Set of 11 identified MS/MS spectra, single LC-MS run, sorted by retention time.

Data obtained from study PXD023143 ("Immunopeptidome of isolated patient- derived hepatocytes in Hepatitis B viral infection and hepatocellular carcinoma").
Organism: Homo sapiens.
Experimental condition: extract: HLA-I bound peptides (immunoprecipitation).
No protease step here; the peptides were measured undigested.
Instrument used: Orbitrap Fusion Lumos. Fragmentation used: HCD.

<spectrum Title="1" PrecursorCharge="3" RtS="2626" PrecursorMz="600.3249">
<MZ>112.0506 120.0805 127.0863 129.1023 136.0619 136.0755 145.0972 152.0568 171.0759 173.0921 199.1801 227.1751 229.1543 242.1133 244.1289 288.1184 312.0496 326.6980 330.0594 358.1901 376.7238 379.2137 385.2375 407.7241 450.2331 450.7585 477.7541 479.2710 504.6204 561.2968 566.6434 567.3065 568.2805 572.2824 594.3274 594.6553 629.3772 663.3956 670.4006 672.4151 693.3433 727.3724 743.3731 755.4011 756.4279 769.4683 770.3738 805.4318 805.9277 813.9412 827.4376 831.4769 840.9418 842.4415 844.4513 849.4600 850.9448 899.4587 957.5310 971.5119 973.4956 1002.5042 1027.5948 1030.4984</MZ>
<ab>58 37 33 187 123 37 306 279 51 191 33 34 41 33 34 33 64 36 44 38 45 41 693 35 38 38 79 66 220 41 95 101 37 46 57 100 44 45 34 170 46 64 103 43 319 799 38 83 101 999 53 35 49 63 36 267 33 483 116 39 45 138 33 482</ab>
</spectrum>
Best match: TADGERLVGMPAKRQAV [99%]
Precursor mass error: +0.5 ppm
Source protein: Stress-70 protein, mitochondrial (HSPA9, P38646)
Measured neutral mass: 1797.953 Da
Stretches of unproven order: G4-E5, R6-L7, A12-Q15, A16-V17
Ion assignments: a2 145.0972; b2 173.0921; b3 288.1184; y7-NH3++ 376.7238; y7++ 385.2375; b9++ 450.2331; y8++ 450.7585; y9++ 479.2710; y14+++ 504.6204; y16+++ 566.6434; prec-H2O+++ 594.3274; prec-NH3+++ 594.6553; y12++ 663.3956; y6 672.4151; b7 743.3731; y14++ 756.4279; y7 769.4683; y15-NH3++ 805.4318; b15++ 805.9277; y15++ 813.9412; y16-NH3++ 840.9418; b8 842.4415; y16++ 849.4600; b9 899.4587; y9 957.5310; a10 1002.5042; b10 1030.4984

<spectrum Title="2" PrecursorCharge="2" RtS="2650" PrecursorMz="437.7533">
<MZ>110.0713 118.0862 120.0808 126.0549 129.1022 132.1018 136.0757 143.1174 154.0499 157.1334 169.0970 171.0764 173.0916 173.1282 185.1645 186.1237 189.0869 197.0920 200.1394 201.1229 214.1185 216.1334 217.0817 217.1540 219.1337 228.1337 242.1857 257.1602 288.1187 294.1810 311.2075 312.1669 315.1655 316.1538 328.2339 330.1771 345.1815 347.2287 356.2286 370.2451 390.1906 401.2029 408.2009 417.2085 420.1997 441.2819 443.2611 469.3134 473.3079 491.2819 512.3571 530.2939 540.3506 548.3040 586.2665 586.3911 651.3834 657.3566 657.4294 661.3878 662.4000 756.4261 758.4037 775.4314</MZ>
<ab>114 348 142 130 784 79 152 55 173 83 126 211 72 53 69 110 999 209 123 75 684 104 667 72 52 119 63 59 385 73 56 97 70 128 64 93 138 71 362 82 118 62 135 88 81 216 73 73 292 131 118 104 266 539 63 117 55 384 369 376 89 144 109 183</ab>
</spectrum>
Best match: VNLGGSKSI [99%]
Precursor mass error: +0.1 ppm
Source protein: Keratin, type II cytoskeletal 1 (KRT1, P04264)
Measured neutral mass: 873.492 Da
Stretches of unproven order: G5-S6
Ion assignments: y1 132.1018; a2 186.1237; b2-NH3 197.0920; y2-H2O 201.1229; b2 214.1185; y2 219.1337; internal LGG 228.1337; internal LGGS 315.1655; internal GGSK 330.1771; y3 347.2287; y5 491.2819; y6-H2O 530.2939; y6 548.3040; y7 661.3878; y8-NH3 758.4037; y8 775.4314
Apparently also in the isolation window: SEAIKGAVV, 2+, precursor 437.26. Ions: y1 118.0862; b2 217.0817; y2 217.1540; b3 288.1187; b4 401.2029; y5 473.3079; y6 586.3911; b7 657.3566; y7 657.4294; b8 756.4261

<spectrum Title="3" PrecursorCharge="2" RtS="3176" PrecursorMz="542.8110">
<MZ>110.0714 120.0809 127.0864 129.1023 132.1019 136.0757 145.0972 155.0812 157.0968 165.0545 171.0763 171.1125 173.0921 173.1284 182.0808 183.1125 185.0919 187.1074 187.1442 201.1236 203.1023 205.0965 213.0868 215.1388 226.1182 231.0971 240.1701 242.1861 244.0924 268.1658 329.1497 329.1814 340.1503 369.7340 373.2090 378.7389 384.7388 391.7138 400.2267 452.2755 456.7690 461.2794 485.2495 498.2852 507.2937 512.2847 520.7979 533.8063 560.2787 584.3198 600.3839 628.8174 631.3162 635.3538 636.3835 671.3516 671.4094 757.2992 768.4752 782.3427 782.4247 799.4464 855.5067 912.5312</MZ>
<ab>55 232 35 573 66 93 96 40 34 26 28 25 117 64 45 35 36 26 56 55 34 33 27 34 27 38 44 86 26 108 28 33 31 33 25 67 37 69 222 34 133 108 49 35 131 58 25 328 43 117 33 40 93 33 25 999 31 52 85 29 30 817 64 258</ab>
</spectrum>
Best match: ATIKSVRFY [99%]
Precursor mass error: -0.2 ppm
Source protein: Presenilin-2 (PSEN2, P49810)
Measured neutral mass: 1083.607 Da
Stretches of unproven order: none
Ion assignments: imm F 120.0809; imm Y 136.0757; a2 145.0972; b2-H2O 155.0812; b2 173.0921; y1 182.0808; internal SV 187.1074; internal TI-CO 187.1442; internal TI 215.1388; internal IK 242.1861; b3-H2O 268.1658; y2 329.1497; b7-H2O++ 369.7340; b7++ 378.7389; y6-NH3++ 391.7138; y6++ 400.2267; b8++ 452.2755; y7++ 456.7690; y3 485.2495; y8-H2O++ 498.2852; y8++ 507.2937; prec-H2O++ 533.8063; y4 584.3198; y5 671.3516; y6-NH3 782.4247; y6 799.4464; y7 912.5312

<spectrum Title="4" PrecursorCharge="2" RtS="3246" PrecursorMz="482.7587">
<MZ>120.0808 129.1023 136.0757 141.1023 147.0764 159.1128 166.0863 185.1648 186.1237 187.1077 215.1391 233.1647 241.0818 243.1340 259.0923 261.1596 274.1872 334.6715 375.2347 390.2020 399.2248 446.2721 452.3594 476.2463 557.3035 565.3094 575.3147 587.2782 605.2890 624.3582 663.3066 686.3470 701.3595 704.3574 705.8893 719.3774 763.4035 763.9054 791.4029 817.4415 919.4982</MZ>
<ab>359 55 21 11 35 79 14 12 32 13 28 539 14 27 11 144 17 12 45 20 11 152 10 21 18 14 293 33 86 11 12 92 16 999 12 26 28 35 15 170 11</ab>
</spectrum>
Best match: FLEEATRV [99%]
Precursor mass error: +0.3 ppm
Source protein: Carbamoyl-phosphate synthase [ammonia], mitochondrial (CPS1, P31327)
Measured neutral mass: 963.503 Da
Stretches of unproven order: R7-V8
Ion assignments: imm F 120.0808; internal LE-CO 215.1391; a2 233.1647; internal EE-H2O 241.0818; internal LE 243.1340; internal EE 259.0923; b2 261.1596; y2 274.1872; y3 375.2347; b3 390.2020; y4 446.2721; y5-H2O 557.3035; y5 575.3147; y6-H2O 686.3470; y6 704.3574; y7 817.4415

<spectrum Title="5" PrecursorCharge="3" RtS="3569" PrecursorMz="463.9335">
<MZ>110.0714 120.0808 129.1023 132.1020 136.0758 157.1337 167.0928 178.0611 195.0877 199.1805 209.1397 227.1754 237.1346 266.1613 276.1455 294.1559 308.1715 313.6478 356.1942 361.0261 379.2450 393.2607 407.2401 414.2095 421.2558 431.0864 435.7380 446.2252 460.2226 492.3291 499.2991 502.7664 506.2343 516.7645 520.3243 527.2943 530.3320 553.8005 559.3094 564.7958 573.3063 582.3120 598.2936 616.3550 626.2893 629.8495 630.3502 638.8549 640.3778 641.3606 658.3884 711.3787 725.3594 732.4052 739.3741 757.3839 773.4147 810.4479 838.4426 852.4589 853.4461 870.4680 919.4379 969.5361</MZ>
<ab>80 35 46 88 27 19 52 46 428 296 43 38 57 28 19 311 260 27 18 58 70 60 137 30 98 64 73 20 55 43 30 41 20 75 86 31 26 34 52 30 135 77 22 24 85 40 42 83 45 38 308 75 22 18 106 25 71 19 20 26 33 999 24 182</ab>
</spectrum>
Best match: LIGHVPDQREII [99%]
Precursor mass error: +0.8 ppm
Source protein: Phosphoenolpyruvate carboxykinase [GTP], mitochondrial (PCK2, Q16822)
Measured neutral mass: 1388.779 Da
Stretches of unproven order: R9-E10
Ion assignments: imm H 110.0714; y1 132.1020; internal GH-CO 167.0928; internal GH 195.0877; a2 199.1805; internal HV-CO 209.1397; b2 227.1754; internal HV 237.1346; internal GHV 294.1559; internal IGH 308.1715; a4 393.2607; internal IGHV 407.2401; internal QRE 414.2095; b4 421.2558; y7++ 435.7380; a5 492.3291; b5 520.3243; internal QREI 527.2943; y4 530.3320; y9++ 553.8005; b10-NH3++ 564.7958; b10++ 573.3063; y10++ 582.3120; internal PDQRE 626.2893; b11++ 629.8495; b11++ 13C 630.3502; y11++ 638.8549; y5-H2O 640.3778; y5-NH3 641.3606; y5 658.3884; b7 732.4052; internal PDQREI 739.3741; y6 773.4147; y7-H2O 852.4589; y7-NH3 853.4461; y7 870.4680; y8 969.5361

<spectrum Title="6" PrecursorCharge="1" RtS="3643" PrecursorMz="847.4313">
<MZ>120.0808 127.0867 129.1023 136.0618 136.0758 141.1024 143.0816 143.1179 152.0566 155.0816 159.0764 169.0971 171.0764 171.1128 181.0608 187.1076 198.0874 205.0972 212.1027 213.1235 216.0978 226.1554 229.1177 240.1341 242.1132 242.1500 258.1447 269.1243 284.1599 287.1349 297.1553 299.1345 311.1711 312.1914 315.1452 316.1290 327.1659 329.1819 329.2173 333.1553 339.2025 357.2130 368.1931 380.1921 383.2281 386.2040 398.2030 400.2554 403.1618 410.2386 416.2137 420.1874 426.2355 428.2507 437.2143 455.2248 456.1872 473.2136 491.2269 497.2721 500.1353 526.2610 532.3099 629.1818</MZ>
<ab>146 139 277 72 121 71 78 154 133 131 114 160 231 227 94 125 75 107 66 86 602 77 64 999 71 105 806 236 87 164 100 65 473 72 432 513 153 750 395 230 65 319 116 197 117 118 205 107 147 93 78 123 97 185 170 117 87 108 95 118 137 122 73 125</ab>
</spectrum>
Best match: VSAVASQW [99%]
Precursor mass error: +0.5 ppm
Measured neutral mass: 846.424 Da
Stretches of unproven order: V1-S2
Ion assignments: b2 187.1076; y1 205.0972; b3 258.1447; y2-H2O 315.1452; a4 329.2173; y2 333.1553; b4-H2O 339.2025; b4 357.2130; a5 400.2554; b5-H2O 410.2386; y3 420.1874; b5 428.2507; y4-H2O 473.2136; y4 491.2269; b6-H2O 497.2721

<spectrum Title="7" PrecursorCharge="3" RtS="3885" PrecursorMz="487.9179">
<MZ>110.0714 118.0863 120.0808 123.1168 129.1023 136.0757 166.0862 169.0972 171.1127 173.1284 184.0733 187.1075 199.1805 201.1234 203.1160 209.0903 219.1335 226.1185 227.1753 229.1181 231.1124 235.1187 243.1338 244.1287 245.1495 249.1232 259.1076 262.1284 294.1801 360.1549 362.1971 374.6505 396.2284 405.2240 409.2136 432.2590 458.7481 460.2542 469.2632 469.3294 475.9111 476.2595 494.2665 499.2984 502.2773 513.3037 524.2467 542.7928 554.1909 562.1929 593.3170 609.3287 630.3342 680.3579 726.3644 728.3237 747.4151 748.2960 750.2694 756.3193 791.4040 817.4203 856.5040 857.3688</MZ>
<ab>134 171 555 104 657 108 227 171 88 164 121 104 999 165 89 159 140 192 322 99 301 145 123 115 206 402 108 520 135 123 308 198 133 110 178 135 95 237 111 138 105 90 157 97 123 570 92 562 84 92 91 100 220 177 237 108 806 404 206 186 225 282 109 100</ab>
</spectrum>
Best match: EFTPAVHASLDKF [99%]
Precursor mass error: +1.3 ppm
Source protein: Hemoglobin subunit alpha (HBA1, P69905)
Measured neutral mass: 1460.732 Da
Stretches of unproven order: E1-F2, S9-D11
Ion assignments: imm H 110.0714; imm F 120.0808; y1 166.0862; a2 249.1232; b2-H2O 259.1076; y2 294.1801; b3-H2O 360.1549; y10+++ 362.1971; internal PAVH 405.2240; y8++ 458.7481; internal PAVHA 476.2595; y9++ 494.2665; y10++ 542.7928; y11++ 593.3170; y5 609.3287; y6 680.3579; y7 817.4203

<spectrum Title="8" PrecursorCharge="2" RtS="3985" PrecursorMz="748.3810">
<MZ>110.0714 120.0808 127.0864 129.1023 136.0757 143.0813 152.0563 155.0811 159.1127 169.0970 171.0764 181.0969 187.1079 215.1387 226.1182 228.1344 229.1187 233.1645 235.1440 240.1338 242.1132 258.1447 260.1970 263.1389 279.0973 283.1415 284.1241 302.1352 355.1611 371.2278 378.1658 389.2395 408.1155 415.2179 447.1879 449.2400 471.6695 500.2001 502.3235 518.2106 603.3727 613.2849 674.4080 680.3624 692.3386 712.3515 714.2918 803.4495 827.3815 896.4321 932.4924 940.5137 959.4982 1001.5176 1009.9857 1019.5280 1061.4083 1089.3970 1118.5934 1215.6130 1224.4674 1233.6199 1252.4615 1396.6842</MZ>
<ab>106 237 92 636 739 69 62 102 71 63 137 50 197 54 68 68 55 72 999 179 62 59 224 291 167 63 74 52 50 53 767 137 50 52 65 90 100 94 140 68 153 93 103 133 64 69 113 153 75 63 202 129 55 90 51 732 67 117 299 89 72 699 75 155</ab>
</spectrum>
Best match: VYDVSEEATIEKI [99%]
Precursor mass error: +1.4 ppm
Source protein: Mitochondrial Rho GTPase 2 (RHOT2, Q8IXI1)
Measured neutral mass: 1494.747 Da
Stretches of unproven order: K12-I13
Ion assignments: imm Y 136.0757; internal VS-CO 159.1127; internal VS-H2O 169.0970; internal VS 187.1079; internal TI 215.1387; a2 235.1440; internal EK-H2O 240.1338; internal EK 258.1447; y2 260.1970; b2 263.1389; internal YD 279.0973; internal DVS-H2O 284.1241; internal DVS 302.1352; y3-H2O 371.2278; b3 378.1658; y3 389.2395; internal EATI 415.2179; y4 502.3235; y5 603.3727; y6 674.4080; y7 803.4495; y8 932.4924; y9-H2O 1001.5176; y9 1019.5280; y10 1118.5934; y11-H2O 1215.6130; y11 1233.6199; y12 1396.6842

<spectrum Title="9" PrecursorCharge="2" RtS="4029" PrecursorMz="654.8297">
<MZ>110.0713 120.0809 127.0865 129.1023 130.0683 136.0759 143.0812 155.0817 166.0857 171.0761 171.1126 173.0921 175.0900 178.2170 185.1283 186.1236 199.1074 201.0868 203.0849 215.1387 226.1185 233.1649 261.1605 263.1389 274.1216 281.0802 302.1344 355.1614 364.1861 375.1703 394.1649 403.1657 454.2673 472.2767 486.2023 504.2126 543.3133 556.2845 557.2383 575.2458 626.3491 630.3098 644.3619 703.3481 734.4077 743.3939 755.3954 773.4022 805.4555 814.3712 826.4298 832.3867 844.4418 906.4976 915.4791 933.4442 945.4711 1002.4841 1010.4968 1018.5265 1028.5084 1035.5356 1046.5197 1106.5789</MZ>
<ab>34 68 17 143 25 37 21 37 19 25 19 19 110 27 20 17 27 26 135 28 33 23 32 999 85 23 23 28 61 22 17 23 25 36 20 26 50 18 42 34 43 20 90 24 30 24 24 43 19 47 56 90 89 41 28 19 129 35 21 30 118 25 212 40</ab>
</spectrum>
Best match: MAAETAKELTPF [99%]
Precursor mass error: +1.3 ppm
Source protein: Glycine N-acyltransferase (GLYAT, Q6IB77)
Measured neutral mass: 1307.645 Da
Stretches of unproven order: M1-A2
Ion assignments: imm F 120.0809; internal AA 143.0812; internal TA-H2O 155.0817; y1 166.0857; internal TP-CO 171.1126; internal TA 173.0921; a2 175.0900; internal TP 199.1074; internal AE 201.0868; b2 203.0849; internal LT 215.1387; y2 263.1389; b3 274.1216; internal AET 302.1344; y3 364.1861; a4 375.1703; b4 403.1657; internal KELT 472.2767; b5-H2O 486.2023; b5 504.2126; b6-H2O 557.2383; b6 575.2458; b7 703.3481; y6 734.4077; b8-H2O 814.3712; b8 832.3867; y8 906.4976; b9 945.4711; a10 1018.5265; b10-H2O 1028.5084; y9 1035.5356; b10 1046.5197; y10 1106.5789

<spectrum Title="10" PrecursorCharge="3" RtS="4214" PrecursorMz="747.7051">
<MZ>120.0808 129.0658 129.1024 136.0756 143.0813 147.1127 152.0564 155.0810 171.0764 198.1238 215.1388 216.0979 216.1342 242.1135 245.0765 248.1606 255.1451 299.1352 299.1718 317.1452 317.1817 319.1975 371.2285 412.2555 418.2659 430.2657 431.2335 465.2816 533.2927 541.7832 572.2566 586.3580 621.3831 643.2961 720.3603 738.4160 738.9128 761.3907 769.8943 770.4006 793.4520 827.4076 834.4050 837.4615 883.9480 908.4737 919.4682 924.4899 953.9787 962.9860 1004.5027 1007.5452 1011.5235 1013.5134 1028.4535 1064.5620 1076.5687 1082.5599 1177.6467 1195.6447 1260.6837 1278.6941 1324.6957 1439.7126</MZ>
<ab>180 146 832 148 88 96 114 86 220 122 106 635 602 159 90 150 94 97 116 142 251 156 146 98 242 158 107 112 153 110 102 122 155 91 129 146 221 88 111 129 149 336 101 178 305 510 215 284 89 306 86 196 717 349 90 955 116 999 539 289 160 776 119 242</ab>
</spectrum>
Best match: TNTSALDVDEIASSTDRPHLV [99%]
Precursor mass error: +0.6 ppm
Source protein: Peroxisomal bifunctional enzyme (EHHADH, Q08426)
Measured neutral mass: 2240.093 Da
Stretches of unproven order: T1-N2, T15-D16, P18-V21
Ion assignments: b2 216.0979; internal DE 245.0765; b3-H2O 299.1352; b3 317.1452; y4 465.2816; y10++ 541.7832; y5 621.3831; y13++ 720.3603; y14++ 769.8943; y14++ 13C 770.4006; y15++ 827.4076; y7 837.4615; y16++ 883.9480; y17++ 919.4682; y8 924.4899; y18-H2O++ 953.9787; y18++ 962.9860; y19-H2O++ 1004.5027; y9 1011.5235; y19++ 1013.5134; b10-H2O 1028.4535; y10 1082.5599; y11 1195.6447; y12 1324.6957; y13 1439.7126

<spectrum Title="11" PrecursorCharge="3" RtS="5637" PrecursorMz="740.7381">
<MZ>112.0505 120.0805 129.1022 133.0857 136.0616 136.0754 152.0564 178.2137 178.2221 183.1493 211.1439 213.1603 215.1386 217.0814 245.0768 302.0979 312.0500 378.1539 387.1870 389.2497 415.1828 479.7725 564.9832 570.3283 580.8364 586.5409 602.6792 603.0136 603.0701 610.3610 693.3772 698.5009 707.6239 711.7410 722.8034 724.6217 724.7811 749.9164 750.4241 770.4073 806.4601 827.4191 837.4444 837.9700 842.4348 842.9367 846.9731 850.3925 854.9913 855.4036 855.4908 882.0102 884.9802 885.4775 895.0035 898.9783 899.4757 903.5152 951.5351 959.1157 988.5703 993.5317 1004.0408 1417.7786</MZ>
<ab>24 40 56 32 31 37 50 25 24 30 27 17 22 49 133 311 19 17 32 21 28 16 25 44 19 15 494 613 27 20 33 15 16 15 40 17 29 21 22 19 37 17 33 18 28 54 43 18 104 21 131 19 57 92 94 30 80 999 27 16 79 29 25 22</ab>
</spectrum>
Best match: DEGLPPILNALEVQGRETRL [90%]
Precursor mass error: +0.7 ppm
Source protein: ATP synthase F(1) complex subunit beta, mitochondrial (ATP5F1B, P06576)
Measured neutral mass: 2219.192 Da
Stretches of unproven order: D1-E2, N9-E12, V13-E17, T18-L20
Ion assignments: internal LP-CO 183.1493; internal LP 211.1439; a2 217.0814; b2 245.0768; b3 302.0979; a4 387.1870; y3 389.2497; b4 415.1828; y8++ 479.7725; y12++ 693.3772; y13++ 749.9164; y13++ 13C 750.4241; y14++ 806.4601; y15++ 854.9913; y15++ 13C 855.4908; y16-NH3++ 895.0035; y16++ 903.5152; y17-NH3++ 951.5351; y18++ 988.5703